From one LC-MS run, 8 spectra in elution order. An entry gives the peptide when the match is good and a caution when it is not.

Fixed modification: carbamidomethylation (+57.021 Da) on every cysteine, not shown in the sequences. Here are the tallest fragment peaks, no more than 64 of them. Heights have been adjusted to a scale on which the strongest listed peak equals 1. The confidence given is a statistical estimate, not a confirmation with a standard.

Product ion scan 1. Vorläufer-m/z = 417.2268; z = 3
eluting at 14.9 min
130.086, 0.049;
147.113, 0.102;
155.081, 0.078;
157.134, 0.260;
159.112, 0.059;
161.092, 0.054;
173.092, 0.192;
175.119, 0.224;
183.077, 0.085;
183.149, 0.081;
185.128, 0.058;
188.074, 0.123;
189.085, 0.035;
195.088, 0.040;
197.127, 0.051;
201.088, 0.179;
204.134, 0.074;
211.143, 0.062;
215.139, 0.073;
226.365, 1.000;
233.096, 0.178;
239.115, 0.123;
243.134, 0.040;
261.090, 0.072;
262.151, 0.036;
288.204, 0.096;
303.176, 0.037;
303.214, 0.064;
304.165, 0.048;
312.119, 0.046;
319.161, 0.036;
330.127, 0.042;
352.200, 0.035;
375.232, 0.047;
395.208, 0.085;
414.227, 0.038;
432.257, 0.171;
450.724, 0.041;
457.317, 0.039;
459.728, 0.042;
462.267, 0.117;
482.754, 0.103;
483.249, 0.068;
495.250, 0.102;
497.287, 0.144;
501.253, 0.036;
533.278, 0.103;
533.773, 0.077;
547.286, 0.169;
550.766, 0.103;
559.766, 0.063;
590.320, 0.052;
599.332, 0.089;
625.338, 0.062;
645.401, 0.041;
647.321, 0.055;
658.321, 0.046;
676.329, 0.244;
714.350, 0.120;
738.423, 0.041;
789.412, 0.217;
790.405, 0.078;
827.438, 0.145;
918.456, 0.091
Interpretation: ALTHIDHSLSR
ID confidence: 99%
Other candidates: none
Precursor error: +0.9 ppm
Bond coverage: 9 of 10
Annotated peaks: a2 = 157.134 | y1 = 175.119 | b2 = 185.128 | y2 = 262.151 | LTH internal = 352.200 | y3 = 375.232 | y7++ = 414.227 | y4 = 462.267 | y8++ = 482.754 | y9++ = 533.278 | y5 = 599.332 | p++ = 625.338 | y6 = 714.350 | y7 = 827.438

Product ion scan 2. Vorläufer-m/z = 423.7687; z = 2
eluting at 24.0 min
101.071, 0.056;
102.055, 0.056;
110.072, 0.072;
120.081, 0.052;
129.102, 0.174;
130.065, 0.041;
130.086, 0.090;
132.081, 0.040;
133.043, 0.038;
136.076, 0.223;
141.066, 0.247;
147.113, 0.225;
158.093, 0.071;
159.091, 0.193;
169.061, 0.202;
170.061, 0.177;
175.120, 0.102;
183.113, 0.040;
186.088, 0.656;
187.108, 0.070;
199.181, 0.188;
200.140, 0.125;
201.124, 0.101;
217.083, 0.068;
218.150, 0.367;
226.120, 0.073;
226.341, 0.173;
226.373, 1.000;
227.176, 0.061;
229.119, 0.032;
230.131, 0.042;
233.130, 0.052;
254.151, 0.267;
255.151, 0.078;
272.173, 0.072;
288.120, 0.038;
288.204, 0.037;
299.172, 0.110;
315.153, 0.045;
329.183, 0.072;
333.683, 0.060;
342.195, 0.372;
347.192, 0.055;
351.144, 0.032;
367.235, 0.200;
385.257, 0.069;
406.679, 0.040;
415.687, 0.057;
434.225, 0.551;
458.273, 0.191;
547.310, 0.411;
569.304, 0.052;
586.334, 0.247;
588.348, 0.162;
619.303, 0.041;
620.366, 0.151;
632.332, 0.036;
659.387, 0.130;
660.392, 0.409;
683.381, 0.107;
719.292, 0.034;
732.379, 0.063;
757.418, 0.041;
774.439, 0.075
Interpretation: IIATTLSK
ID confidence: 80%
Other candidates: none of these 20%
Annotated peaks: y1-H2O = 129.102 | y1-NH3 = 130.086 | y1 = 147.113 | a2 = 199.181 | b2 = 227.176 | y6 = 620.366

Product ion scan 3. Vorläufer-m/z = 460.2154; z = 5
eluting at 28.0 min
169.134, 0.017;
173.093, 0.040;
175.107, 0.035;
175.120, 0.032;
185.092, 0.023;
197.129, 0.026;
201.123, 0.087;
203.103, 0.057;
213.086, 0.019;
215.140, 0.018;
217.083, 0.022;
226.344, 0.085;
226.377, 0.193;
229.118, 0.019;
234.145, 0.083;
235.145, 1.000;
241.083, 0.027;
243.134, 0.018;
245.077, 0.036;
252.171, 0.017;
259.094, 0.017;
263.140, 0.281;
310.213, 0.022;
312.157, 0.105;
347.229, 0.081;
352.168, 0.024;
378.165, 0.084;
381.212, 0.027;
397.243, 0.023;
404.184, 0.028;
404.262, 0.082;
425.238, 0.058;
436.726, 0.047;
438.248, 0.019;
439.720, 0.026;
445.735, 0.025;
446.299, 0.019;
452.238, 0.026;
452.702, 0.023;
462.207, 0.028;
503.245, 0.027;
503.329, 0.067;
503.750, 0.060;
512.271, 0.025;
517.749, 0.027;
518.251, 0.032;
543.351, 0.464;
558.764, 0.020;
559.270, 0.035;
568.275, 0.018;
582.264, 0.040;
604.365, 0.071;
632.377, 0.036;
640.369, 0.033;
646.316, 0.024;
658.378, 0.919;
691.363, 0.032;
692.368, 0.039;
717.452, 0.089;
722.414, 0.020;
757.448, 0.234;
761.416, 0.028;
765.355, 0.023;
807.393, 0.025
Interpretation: SMHNVTHNLEEDEEEVTKR
ID confidence: 90%
Other candidates: none
Precursor error: +0.7 ppm
Bond coverage: 10 of 18
Annotated peaks: y1 = 175.120 | y4++ = 252.171 | y6++ = 381.212 | b7++ = 404.184 | y3 = 404.262 | y7-H2O++ = 436.726 | y7++ = 445.735 | y8++ = 503.245 | y4 = 503.329 | b9++ = 517.749 | b9++ iso1 = 518.251 | y9-H2O++ = 558.764 | b10++ = 582.264 | y5 = 632.377 | y6 = 761.416
Likely interfering peptide: YVDPVISK, 2+, precursor 460.76. Ions: y2 = 234.145 | b2 = 263.140 | y3 = 347.229 | b3 = 378.165 | y4 = 446.299 | y5 = 543.351 | y6 = 658.378 | y7 = 757.448

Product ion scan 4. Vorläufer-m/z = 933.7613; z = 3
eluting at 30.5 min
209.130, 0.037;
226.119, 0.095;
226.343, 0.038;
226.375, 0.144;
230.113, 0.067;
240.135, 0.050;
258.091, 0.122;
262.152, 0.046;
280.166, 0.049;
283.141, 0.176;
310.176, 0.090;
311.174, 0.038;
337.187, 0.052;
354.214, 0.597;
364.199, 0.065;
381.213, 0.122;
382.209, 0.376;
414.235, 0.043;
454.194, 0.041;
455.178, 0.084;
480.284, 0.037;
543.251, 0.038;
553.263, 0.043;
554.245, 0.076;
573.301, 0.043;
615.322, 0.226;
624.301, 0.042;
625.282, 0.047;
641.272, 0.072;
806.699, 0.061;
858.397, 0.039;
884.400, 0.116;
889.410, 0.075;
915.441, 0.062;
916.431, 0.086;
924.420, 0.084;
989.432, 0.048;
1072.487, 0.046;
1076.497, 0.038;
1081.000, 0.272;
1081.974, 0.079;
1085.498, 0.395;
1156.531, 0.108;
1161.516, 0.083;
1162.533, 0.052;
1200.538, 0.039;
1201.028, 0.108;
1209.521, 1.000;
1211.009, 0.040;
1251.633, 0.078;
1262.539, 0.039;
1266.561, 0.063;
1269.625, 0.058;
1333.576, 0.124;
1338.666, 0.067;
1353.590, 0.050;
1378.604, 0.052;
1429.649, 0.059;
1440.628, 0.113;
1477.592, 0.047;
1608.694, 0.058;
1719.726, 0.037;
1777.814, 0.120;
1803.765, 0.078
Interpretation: GPAGVPCPSAQPNHCLAPGNSDGPNTAR
ID confidence: 90%
Other candidates: none
Precursor error: +0.3 ppm
Bond coverage: 10 of 27
Annotated peaks: b3 = 226.119 | PC internal = 258.091 | b4 = 283.141 | a5 = 354.214 | b5-H2O = 364.199 | b5 = 382.209 | y11++ = 543.251 | y6 = 615.322 | PCPSAQ internal = 641.272 | y17++ = 889.410 | y21-NH3++ = 1072.487 | y21++ = 1081.000 | y11 = 1085.498 | y12 = 1156.531 | b24-NH3++ = 1161.516 | y23-H2O++ = 1200.538 | y23-NH3++ = 1201.028 | y23++ = 1209.521 | y13-H2O = 1251.633 | y13 = 1269.625 | b14-NH3 = 1353.590 | y14 = 1429.649 | y17 = 1777.814

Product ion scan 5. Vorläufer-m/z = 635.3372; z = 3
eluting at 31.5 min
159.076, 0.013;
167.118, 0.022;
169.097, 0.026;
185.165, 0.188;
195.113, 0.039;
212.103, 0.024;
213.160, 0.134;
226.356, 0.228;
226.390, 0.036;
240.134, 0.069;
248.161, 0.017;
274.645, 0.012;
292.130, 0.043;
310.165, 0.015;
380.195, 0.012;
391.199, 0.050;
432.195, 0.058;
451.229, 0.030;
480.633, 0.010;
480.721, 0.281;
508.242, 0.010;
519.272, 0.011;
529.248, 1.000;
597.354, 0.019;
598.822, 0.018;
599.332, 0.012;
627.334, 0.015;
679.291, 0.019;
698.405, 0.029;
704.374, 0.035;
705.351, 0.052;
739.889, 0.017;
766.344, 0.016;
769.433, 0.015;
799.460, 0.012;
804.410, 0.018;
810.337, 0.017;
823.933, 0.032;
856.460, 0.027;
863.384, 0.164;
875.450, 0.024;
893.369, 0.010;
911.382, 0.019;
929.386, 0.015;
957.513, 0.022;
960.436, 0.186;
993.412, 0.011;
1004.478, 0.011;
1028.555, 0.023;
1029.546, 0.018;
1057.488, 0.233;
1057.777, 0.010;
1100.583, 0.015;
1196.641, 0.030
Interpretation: ASVPAAPNPAATSATSVHVR
ID confidence: 90%
Other candidates: none
Precursor error: -0.7 ppm
Bond coverage: 11 of 19
Annotated peaks: b2 = 159.076 | b3-H2O = 240.134 | y5 = 597.354 | y12++ = 598.822 | y6 = 698.405 | y14++ = 704.374 | y15++ = 739.889 | y7 = 769.433 | y17++ = 823.933 | y8 = 856.460 | y9 = 957.513 | y10 = 1028.555 | y12 = 1196.641

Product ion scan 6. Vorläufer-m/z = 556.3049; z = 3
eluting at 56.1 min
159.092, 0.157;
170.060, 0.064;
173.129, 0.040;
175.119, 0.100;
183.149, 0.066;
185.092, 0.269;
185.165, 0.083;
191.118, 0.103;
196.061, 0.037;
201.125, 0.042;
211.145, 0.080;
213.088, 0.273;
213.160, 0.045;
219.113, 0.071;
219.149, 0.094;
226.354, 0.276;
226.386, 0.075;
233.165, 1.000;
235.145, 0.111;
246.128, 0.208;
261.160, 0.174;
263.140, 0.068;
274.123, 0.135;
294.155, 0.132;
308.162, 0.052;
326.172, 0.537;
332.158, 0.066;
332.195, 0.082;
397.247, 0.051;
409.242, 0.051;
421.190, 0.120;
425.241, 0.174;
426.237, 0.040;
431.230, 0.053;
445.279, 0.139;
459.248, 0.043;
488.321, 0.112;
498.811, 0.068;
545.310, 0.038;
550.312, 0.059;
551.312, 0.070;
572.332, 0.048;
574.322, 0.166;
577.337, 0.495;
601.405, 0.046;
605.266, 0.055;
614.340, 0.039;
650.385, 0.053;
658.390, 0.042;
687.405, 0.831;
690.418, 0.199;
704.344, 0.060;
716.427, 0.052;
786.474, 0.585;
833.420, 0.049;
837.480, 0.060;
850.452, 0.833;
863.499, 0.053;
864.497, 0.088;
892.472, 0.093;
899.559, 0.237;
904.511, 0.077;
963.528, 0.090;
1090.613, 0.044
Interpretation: WGPVHSVSTDISLLR
ID confidence: 90%
Other candidates: none
Precursor error: +5.4 ppm
Bond coverage: 8 of 14
Annotated peaks: imm(W) = 159.092 | y1 = 175.119 | y7++ = 409.242 | y4 = 488.321 | y5 = 601.405 | y11++ = 614.340 | y6 = 716.427 | y8 = 904.511 | y10 = 1090.613

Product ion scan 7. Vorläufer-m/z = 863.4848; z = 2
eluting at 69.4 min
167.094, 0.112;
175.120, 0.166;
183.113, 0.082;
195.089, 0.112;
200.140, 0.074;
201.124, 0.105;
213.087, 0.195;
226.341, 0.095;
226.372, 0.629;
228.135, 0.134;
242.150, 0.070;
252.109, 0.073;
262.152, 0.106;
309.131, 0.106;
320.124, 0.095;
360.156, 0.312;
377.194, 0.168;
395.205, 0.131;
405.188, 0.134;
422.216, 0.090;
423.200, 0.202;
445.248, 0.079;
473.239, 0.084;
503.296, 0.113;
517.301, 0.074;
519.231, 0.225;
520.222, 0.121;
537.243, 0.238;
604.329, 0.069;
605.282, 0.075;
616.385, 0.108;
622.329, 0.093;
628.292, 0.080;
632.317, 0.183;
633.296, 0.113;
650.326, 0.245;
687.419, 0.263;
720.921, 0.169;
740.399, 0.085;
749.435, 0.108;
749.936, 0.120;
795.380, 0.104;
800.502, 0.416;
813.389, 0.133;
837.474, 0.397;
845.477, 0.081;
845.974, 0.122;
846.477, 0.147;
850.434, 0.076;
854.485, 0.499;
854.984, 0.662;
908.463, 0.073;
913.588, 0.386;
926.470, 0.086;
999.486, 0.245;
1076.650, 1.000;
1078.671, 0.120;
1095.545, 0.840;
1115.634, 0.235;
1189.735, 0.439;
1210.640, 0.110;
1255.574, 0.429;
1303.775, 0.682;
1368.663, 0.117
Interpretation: EVGHNIYILALQLSR
ID confidence: 99%
Other candidates: none
Precursor error: -1.3 ppm
Bond coverage: 12 of 14
Annotated peaks: GH-CO internal = 167.094 | y1 = 175.120 | GH internal = 195.089 | NI-CO internal = 200.140 | a2 = 201.124 | NI internal = 228.135 | LQ internal = 242.150 | HN internal = 252.109 | y2 = 262.152 | GHN internal = 309.131 | a4 = 395.205 | b4-H2O = 405.188 | GHNI internal = 422.216 | b4 = 423.200 | y4 = 503.296 | b5-H2O = 519.231 | b5-NH3 = 520.222 | b5 = 537.243 | y5 = 616.385 | a6 = 622.329 | b6-H2O = 632.317 | b6-NH3 = 633.296 | b6 = 650.326 | y6 = 687.419 | y12++ = 720.921 | y13++ = 749.435 | y13++ iso1 = 749.936 | b7-H2O = 795.380 | y7 = 800.502 | b7 = 813.389 | p-H2O++ = 854.485 | p-H2O++ iso1 = 854.984 | b8-H2O = 908.463 | y8 = 913.588 | b8 = 926.470 | y9 = 1076.650 | y10 = 1189.735 | y11 = 1303.775

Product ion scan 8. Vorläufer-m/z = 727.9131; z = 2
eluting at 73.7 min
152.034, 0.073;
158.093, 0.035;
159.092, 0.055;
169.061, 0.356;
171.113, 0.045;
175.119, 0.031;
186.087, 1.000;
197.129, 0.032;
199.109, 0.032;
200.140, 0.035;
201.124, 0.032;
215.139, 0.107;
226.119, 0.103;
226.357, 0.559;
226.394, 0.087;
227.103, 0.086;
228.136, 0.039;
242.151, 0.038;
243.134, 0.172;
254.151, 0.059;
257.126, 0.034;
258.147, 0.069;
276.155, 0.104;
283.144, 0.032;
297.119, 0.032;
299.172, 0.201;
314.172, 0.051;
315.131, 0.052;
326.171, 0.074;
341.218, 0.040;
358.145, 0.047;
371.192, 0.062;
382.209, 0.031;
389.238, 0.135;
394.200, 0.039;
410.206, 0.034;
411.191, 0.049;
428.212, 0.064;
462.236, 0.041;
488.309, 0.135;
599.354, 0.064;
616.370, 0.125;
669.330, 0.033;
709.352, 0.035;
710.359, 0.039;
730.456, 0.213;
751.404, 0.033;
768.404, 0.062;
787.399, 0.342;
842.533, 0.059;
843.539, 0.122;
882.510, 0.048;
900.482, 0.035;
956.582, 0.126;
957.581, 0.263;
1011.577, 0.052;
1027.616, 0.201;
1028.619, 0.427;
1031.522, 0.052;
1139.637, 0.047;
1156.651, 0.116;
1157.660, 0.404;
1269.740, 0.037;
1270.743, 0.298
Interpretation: GQLEANLLQVLEK
ID confidence: 99%
Other candidates: none
Precursor error: -1.6 ppm
Bond coverage: 9 of 12
Annotated peaks: a2 = 158.093 | b2-NH3 = 169.061 | b2 = 186.087 | y2-H2O = 258.147 | y2 = 276.155 | EAN-H2O internal = 297.119 | b3 = 299.172 | LEA internal = 314.172 | EAN internal = 315.131 | NLL internal = 341.218 | QLE internal = 371.192 | y3 = 389.238 | b4-H2O = 410.206 | b4-NH3 = 411.191 | b4 = 428.212 | y4 = 488.309 | y5 = 616.370 | b7-NH3 = 709.352 | y7 = 842.533 | y8 = 956.582 | y9 = 1027.616 | y10-NH3 = 1139.637 | y10 = 1156.651 | y11 = 1269.740

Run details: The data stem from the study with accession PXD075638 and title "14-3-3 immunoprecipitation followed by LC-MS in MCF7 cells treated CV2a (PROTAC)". Sample species: Homo sapiens. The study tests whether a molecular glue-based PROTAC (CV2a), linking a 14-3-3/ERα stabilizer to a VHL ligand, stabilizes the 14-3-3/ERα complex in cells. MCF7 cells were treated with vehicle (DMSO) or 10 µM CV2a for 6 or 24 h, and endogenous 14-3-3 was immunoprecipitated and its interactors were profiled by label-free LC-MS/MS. Sample conditions: strain: MCF7; material: cells; extract: pan-14-3-3 immunoprecipitation. Digestion: trypsin. Setup: Orbitrap Exploris 480, HCD.